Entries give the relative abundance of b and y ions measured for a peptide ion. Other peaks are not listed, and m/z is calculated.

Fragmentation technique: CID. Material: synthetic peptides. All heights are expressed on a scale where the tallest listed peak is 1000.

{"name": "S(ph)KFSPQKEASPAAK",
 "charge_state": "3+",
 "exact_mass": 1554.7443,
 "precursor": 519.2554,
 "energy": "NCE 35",
 "msms": {"237.140": [10, "y5^2"], "265.604": [10, "b4^2"], "272.658": [50, "y6^2"], "337.179": [30, "y7^2"], "386.240": [130, "y4"], "401.227": [80, "y8^2"], "465.256": [40, "y9^2"], "473.272": [80, "y5"], "506.729": [20, "b8^2"], "513.783": [50, "y10^2"], "542.247": [10, "b9^2"], "544.309": [150, "y6"], "557.299": [350, "y11^2"], "585.763": [40, "b10^2"], "630.833": [1000, "y12^2"], "669.808": [10, "b12^2"], "673.352": [170, "y7"], "705.327": [30, "b13^2"], "755.312": [10, "b6"], "801.446": [40, "y8"], "883.407": [10, "b7"]}}

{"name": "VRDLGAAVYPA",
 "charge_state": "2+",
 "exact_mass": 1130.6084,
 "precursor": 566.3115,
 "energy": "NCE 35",
 "msms": {"187.108": [280, "y2"], "350.171": [280, "y3"], "391.730": [30, "b8^2"], "449.239": [20, "y4"], "473.261": [110, "b9^2"], "484.288": [10, "b4"], "520.277": [30, "y5"], "521.788": [120, "b10^2"], "541.309": [10, "b5"], "612.346": [50, "b6"], "683.383": [50, "b7"], "761.419": [20, "y8"], "782.452": [490, "b8"], "945.515": [1000, "b9"]}}

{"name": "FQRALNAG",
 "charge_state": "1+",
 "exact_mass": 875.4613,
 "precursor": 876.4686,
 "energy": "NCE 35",
 "msms": {"276.134": [210, "b2"], "374.203": [40, "y4"], "432.235": [790, "b3"], "445.241": [40, "y5"], "503.272": [210, "b4"], "601.342": [660, "y6"], "616.357": [270, "b5"], "729.400": [300, "y7"], "730.399": [1000, "b6"], "801.437": [940, "b7"]}}

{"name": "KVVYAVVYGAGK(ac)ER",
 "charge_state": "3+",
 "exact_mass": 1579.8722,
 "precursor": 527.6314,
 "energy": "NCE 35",
 "msms": {"175.119": [70, "y1"], "228.171": [60, "b2"], "237.637": [50, "y3^2"], "245.655": [40, "b4^2"], "266.148": [80, "y4^2"], "281.173": [20, "b5^2"], "301.666": [240, "y5^2"], "304.162": [190, "y2"], "327.239": [70, "b3"], "330.177": [400, "y6^2"], "330.708": [60, "b6^2"], "380.242": [240, "b7^2"], "411.709": [740, "y7^2"], "461.773": [590, "b8^2"], "474.267": [180, "y3"], "490.302": [540, "b4"], "510.777": [110, "y9^2"], "525.803": [20, "b10^2"], "531.289": [20, "y4"], "546.296": [20, "y10^2"], "554.313": [170, "b11^2"], "561.340": [260, "b5"], "602.326": [280, "y5"], "627.828": [30, "y11^2"], "639.366": [350, "b12^2"], "659.347": [1000, "y6"], "660.408": [530, "b6"], "677.362": [140, "y12^2"], "703.888": [180, "b13^2"], "726.896": [30, "y13^2"], "759.476": [670, "b7"], "822.410": [310, "y7"], "921.479": [40, "y8"], "922.540": [240, "b8"], "979.561": [120, "b9"], "1050.598": [40, "b10"]}}

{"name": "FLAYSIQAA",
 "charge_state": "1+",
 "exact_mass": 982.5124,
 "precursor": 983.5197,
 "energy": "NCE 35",
 "msms": {"332.197": [20, "b3"], "402.235": [10, "y4"], "489.267": [50, "y5"], "495.260": [60, "b4"], "582.292": [90, "b5"], "652.330": [110, "y6"], "695.376": [300, "b6"], "723.367": [80, "y7"], "823.435": [430, "b7"], "894.472": [1000, "b8"]}}

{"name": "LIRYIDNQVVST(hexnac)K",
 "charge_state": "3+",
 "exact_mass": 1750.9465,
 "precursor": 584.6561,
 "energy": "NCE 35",
 "msms": {"368.708": [20, "y5^2"], "451.240": [10, "y2"], "508.780": [120, "b8^2"], "538.272": [80, "y3"], "558.314": [250, "b9^2"], "607.848": [90, "b10^2"], "637.340": [130, "y4"], "651.364": [20, "b11^2"], "736.409": [30, "y5"], "774.451": [1000, "b6"]}}

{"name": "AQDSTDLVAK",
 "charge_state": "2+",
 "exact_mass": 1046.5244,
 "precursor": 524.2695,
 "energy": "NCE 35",
 "msms": {"200.103": [280, "b2"], "218.150": [60, "y2"], "315.130": [120, "b3"], "317.218": [40, "y3"], "323.692": [40, "y6^2"], "402.162": [50, "b4"], "424.722": [30, "y8^2"], "430.302": [40, "y4"], "488.751": [110, "y9^2"], "503.210": [20, "b5"], "545.329": [40, "y5"], "618.237": [20, "b6"], "646.377": [70, "y6"], "731.321": [20, "b7"], "733.409": [190, "y7"], "830.389": [110, "b8"], "848.436": [1000, "y8"], "901.426": [40, "b9"]}}

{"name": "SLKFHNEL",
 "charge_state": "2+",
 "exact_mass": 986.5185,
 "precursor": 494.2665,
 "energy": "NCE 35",
 "msms": {"201.123": [100, "b2"], "261.145": [10, "y2"], "307.176": [10, "b5^2"], "329.218": [70, "b3"], "364.198": [140, "b6^2"], "375.187": [70, "y3"], "394.208": [310, "y6^2"], "428.719": [1000, "b7^2"], "450.751": [70, "y7^2"], "476.287": [120, "b4"], "512.246": [60, "y4"], "613.346": [230, "b5"], "659.315": [210, "y5"], "727.389": [80, "b6"], "787.410": [270, "y6"], "856.431": [20, "b7"]}}

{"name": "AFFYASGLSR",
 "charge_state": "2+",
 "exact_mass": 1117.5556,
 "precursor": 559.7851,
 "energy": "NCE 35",
 "msms": {"175.119": [30, "y1"], "219.113": [290, "b2"], "262.151": [210, "y2"], "366.181": [360, "b3"], "375.235": [100, "y3"], "432.257": [450, "y4"], "450.732": [690, "y8^2"], "519.289": [680, "y5"], "524.267": [50, "y9^2"], "529.245": [300, "b4"], "590.326": [730, "y6"], "600.282": [460, "b5"], "687.314": [250, "b6"], "744.335": [60, "b7"], "753.389": [820, "y7"], "857.419": [240, "b8"], "900.457": [1000, "y8"], "944.451": [80, "b9"]}}

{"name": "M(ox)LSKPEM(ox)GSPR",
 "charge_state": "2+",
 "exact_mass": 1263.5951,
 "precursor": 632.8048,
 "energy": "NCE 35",
 "msms": {"261.127": [250, "b2"], "348.159": [125, "b3"], "502.745": [250, "y9^2"], "559.287": [62, "y10^2"], "563.261": [125, "y5"], "789.356": [1000, "y7"], "917.451": [125, "y8"], "1004.483": [188, "y9"]}}